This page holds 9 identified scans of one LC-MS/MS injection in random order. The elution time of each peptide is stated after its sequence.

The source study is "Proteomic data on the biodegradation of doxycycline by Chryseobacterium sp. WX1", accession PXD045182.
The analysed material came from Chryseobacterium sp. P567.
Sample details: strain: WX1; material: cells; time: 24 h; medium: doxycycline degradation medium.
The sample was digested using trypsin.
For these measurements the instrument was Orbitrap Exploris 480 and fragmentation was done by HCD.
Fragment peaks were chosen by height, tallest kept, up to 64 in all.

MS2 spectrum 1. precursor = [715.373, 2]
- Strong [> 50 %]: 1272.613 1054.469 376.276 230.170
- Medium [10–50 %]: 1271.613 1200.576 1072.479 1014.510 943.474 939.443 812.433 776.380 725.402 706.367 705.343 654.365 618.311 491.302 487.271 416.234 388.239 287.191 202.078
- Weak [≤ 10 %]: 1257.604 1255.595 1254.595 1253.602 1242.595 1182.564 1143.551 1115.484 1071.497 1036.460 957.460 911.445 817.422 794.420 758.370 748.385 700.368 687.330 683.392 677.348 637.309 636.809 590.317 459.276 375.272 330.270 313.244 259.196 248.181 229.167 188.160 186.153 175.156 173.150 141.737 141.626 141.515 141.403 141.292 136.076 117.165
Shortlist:
1. [TMT6plex]-GEAMSAYDK[TMT6plex] 99%
Fragment annotation: 376.276 [y1]; 491.302 [y2]; 654.365 [y3]; 725.402 [y4]; 812.433 [y5]; 943.474 [y6]; 1014.510 [y7]; 1143.551 [y8]; 287.191 [b1]; 416.234 [b2]; 487.271 [b3]; 618.311 [b4]; 705.343 [b5]; 776.380 [b6]; 939.443 [b7]; 1054.469 [b8]; 794.420 [y5-H2O]; 687.330 [b5-H2O]; 758.370 [b6-H2O]; 1036.460 [b8-H2O]; 259.196 [a1]; 388.239 [a2]; 459.276 [a3]; 590.317 [a4]; 677.348 [a5]; 748.385 [a6]; 911.445 [a7]; 706.367 [parent-H2O++]; 136.076 [Imm-Y]; 230.170 [cleaved tag]
Eluted at 21.3 min

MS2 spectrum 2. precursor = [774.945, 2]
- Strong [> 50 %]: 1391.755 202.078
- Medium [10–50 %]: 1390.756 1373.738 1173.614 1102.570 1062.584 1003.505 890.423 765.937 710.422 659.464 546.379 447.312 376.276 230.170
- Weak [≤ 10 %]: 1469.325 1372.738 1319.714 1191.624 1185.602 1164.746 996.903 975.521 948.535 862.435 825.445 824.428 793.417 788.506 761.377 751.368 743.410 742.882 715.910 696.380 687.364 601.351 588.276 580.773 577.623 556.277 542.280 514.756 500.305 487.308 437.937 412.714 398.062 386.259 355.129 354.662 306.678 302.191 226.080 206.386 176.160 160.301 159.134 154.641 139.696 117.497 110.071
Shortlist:
1. EK[TMT6plex]NC[Carbamidomethyl]EIVAK[TMT6plex] 99%
Fragment annotation: 376.276 [y1]; 447.312 [y2]; 546.379 [y3]; 659.464 [y4]; 788.506 [y5]; 948.535 [y6]; 1062.584 [y7]; 710.422 [y8++]; 487.308 [b2]; 601.351 [b3]; 761.377 [b4]; 890.423 [b5]; 1003.505 [b6]; 1102.570 [b7]; 1173.614 [b8]; 765.937 [parent-H2O++]; 230.170 [cleaved tag]
Eluted at 17.6 min

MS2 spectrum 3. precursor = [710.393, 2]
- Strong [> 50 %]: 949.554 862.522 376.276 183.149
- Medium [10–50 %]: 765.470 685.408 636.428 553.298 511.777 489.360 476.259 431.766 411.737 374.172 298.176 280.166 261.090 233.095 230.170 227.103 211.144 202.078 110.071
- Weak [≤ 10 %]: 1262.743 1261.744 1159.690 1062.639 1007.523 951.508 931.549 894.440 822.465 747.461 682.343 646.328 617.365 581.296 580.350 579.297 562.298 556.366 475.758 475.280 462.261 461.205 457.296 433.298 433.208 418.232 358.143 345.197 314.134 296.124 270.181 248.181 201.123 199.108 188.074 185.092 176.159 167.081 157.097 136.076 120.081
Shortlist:
1. MEPISPEFIK[TMT6plex] 99%
Fragment annotation: 376.276 [y1]; 489.360 [y2]; 636.428 [y3]; 765.470 [y4]; 862.522 [y5]; 431.766 [y5++]; 949.554 [y6]; 475.280 [y6++]; 1062.639 [y7]; 1159.690 [y8]; 580.350 [y8++]; 261.090 [b2]; 358.143 [b3]; 747.461 [y4-H2O]; 931.549 [y6-H2O]; 233.095 [a2]; 157.097 [internal SP-CO]; 167.081 [internal SP-H2O]; 183.149 [internal PI-CO]; 185.092 [internal SP]; 199.108 [internal EP-CO]; 201.123 [internal IS]; 211.144 [internal PI]; 227.103 [internal EP]; 280.166 [internal PIS-H2O]; 296.124 [internal SPE-H2O]; 298.176 [internal PIS]; 314.134 [internal SPE]; 374.172 [internal PEF]; 461.205 [internal SPEF]; 120.081 [Imm-F]; 230.170 [cleaved tag]
Eluted at 33.5 min

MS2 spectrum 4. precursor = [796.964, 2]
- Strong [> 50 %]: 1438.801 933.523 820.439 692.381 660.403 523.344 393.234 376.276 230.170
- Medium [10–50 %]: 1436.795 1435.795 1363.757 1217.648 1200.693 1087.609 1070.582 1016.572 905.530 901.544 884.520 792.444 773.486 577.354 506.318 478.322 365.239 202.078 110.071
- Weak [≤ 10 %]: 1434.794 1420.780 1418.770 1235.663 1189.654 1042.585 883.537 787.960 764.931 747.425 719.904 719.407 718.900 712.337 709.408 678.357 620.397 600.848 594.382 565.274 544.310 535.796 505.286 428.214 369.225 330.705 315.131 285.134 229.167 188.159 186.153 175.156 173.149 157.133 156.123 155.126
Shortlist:
1. [TMT6plex]-YIADQIHFK[TMT6plex] 99%
Fragment annotation: 376.276 [y1]; 523.344 [y2]; 660.403 [y3]; 773.486 [y4]; 901.544 [y5]; 1016.572 [y6]; 1087.609 [y7]; 544.310 [y7++]; 1200.693 [y8]; 600.848 [y8++]; 393.234 [b1]; 506.318 [b2]; 577.354 [b3]; 692.381 [b4]; 820.439 [b5]; 933.523 [b6]; 1070.582 [b7]; 535.796 [b7++]; 1217.648 [b8]; 884.520 [y5-NH3]; 365.239 [a1]; 478.322 [a2]; 792.444 [a5]; 905.530 [a6]; 1042.585 [a7]; 1189.654 [a8]; 787.960 [parent-H2O++]; 285.134 [internal HF]; 315.131 [internal ADQ]; 428.214 [internal IADQ]; 110.071 [Imm-H]; 230.170 [cleaved tag]
Eluted at 31.7 min

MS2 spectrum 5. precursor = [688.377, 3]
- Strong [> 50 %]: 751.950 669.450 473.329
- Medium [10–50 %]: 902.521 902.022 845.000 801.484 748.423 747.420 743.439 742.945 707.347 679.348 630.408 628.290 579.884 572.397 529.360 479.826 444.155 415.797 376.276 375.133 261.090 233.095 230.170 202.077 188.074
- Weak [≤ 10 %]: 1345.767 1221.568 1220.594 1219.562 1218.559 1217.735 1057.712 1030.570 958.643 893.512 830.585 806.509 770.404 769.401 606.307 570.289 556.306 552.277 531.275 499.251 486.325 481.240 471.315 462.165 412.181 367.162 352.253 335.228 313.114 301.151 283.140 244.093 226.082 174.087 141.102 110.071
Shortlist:
1. MENSVQDTTVQK[TMT6plex]PK[TMT6plex] 99%
Fragment annotation: 376.276 [y1]; 473.329 [y2]; 830.585 [y3]; 415.797 [y3++]; 958.643 [y4]; 479.826 [y4++]; 1057.712 [y5]; 529.360 [y5++]; 579.884 [y6++]; 630.408 [y7++]; 751.950 [y9++]; 801.484 [y10++]; 845.000 [y11++]; 902.022 [y12++]; 261.090 [b2]; 375.133 [b3]; 462.165 [b4]; 471.315 [y4-NH3++]; 742.945 [y9-H2O++]; 743.439 [y9-NH3++]; 893.512 [y12-NH3++]; 444.155 [b4-H2O]; 233.095 [a2]; 226.082 [internal EN-H2O]; 244.093 [internal EN]; 283.140 [internal NSV-H2O]; 301.151 [internal NSV]; 486.325 [internal QK[TMT6plex]]; 230.170 [cleaved tag]; 902.521 [y12++ iso1]
Eluted at 18.7 min

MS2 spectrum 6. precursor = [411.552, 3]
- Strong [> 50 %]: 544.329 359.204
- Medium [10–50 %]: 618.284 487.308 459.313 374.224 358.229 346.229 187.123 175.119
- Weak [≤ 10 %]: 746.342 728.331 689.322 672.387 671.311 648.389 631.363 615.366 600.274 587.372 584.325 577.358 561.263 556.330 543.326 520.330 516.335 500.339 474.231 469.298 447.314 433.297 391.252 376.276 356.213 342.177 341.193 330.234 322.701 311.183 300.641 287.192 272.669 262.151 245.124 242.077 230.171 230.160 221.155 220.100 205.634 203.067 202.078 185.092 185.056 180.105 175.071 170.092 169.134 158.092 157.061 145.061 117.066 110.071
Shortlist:
1. [TMT6plex]-GSIGAGSDPSR 99%
Fragment annotation: 175.119 [y1]; 262.151 [y2]; 359.204 [y3]; 180.105 [y3++]; 474.231 [y4]; 561.263 [y5]; 618.284 [y6]; 689.322 [y7]; 746.342 [y8]; 287.192 [b1]; 374.224 [b2]; 487.308 [b3]; 544.329 [b4]; 615.366 [b5]; 672.387 [b6]; 158.092 [y1-NH3]; 245.124 [y2-NH3]; 341.193 [y3-H2O]; 342.177 [y3-NH3]; 600.274 [y6-H2O]; 300.641 [y6-H2O++]; 671.311 [y7-H2O]; 728.331 [y8-H2O]; 356.213 [b2-H2O]; 469.298 [b3-H2O]; 346.229 [a2]; 459.313 [a3]; 516.335 [a4]; 587.372 [a5]; 117.066 [internal GS-CO]; 145.061 [internal GS]; 175.071 [internal SD-CO]; 185.056 [internal SD-H2O]; 185.092 [internal PS]; 203.067 [internal SD]; 230.171 [cleaved tag]
Eluted at 12.4 min

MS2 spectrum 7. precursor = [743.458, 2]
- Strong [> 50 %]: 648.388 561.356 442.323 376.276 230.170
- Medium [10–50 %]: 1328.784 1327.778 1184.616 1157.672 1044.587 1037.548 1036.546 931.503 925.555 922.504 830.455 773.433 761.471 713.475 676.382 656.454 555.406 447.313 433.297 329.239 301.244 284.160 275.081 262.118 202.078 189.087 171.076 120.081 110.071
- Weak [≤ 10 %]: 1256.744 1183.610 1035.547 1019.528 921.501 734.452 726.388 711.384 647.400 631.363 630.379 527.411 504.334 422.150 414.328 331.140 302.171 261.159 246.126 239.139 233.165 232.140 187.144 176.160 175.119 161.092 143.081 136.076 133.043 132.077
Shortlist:
1. [TMT6plex]-VLITGPN[Deamidated]GAGK[TMT6plex] 99%
Fragment annotation: 376.276 [y1]; 433.297 [y2]; 504.334 [y3]; 561.356 [y4]; 676.382 [y5]; 773.433 [y6]; 830.455 [y7]; 931.503 [y8]; 1044.587 [y9]; 1157.672 [y10]; 329.239 [b1]; 442.323 [b2]; 555.406 [b3]; 656.454 [b4]; 713.475 [b5]; 925.555 [b7]; 301.244 [a1]; 414.328 [a2]; 527.411 [a3]; 734.452 [parent-H2O++]; 230.170 [cleaved tag]
Eluted at 30.8 min

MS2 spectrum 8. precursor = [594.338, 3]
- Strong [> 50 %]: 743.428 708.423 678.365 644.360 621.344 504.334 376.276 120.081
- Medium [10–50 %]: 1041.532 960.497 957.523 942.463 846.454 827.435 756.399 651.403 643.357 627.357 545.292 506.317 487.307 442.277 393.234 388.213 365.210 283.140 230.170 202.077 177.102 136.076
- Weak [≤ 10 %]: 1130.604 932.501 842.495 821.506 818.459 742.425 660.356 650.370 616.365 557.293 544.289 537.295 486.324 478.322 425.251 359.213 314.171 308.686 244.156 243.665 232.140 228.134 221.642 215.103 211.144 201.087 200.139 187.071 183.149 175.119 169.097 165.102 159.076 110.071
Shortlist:
1. [TMT6plex]-YIN[Deamidated]GPANLGFQK[TMT6plex] 99%
Fragment annotation: 376.276 [y1]; 504.334 [y2]; 651.403 [y3]; 708.423 [y4]; 821.506 [y5]; 393.234 [b1]; 506.317 [b2]; 621.344 [b3]; 678.365 [b4]; 846.454 [b6]; 960.497 [b7]; 1130.604 [b9]; 486.324 [y2-H2O]; 487.307 [y2-NH3]; 244.156 [y2-NH3++]; 660.356 [b4-H2O]; 478.322 [a2]; 650.370 [a4]; 818.459 [a6]; 932.501 [a7]; 169.097 [internal PA]; 200.139 [internal NL-CO]; 228.134 [internal NL]; 283.140 [internal PAN]; 120.081 [Imm-F]; 136.076 [Imm-Y]; 230.170 [cleaved tag]
Eluted at 34.9 min

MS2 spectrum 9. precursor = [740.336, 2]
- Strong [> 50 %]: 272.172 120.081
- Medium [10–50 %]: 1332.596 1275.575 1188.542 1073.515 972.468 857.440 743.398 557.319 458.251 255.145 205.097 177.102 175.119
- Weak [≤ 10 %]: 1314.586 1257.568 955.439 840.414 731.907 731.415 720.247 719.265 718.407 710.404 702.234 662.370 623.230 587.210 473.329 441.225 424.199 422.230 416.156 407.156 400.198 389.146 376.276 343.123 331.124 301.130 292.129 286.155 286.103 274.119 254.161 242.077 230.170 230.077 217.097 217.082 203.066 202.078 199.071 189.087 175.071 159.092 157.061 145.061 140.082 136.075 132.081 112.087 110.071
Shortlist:
1. FGSDTDNWVWPR 99%
Fragment annotation: 175.119 [y1]; 272.172 [y2]; 458.251 [y3]; 557.319 [y4]; 743.398 [y5]; 857.440 [y6]; 972.468 [y7]; 1073.515 [y8]; 1188.542 [y9]; 1275.575 [y10]; 1332.596 [y11]; 205.097 [b2]; 292.129 [b3]; 407.156 [b4]; 623.230 [b6]; 254.161 [y2-H2O]; 255.145 [y2-NH3]; 441.225 [y3-NH3]; 840.414 [y6-NH3]; 955.439 [y7-NH3]; 1257.568 [y10-H2O]; 1314.586 [y11-H2O]; 274.119 [b3-H2O]; 389.146 [b4-H2O]; 719.265 [b7-H2O]; 720.247 [b7-NH3]; 177.102 [a2]; 145.061 [internal GS]; 175.071 [internal SD-CO]; 189.087 [internal DT-CO]; 199.071 [internal DT-H2O]; 203.066 [internal SD]; 217.082 [internal DT]; 230.077 [internal DN]; 286.155 [internal WV]; 301.130 [internal NW]; 331.124 [internal TDN]; 400.198 [internal NWV]; 416.156 [internal DNW]; 112.087 [Imm-R-NH3]; 120.081 [Imm-F]; 159.092 [Imm-W]
Eluted at 33.5 min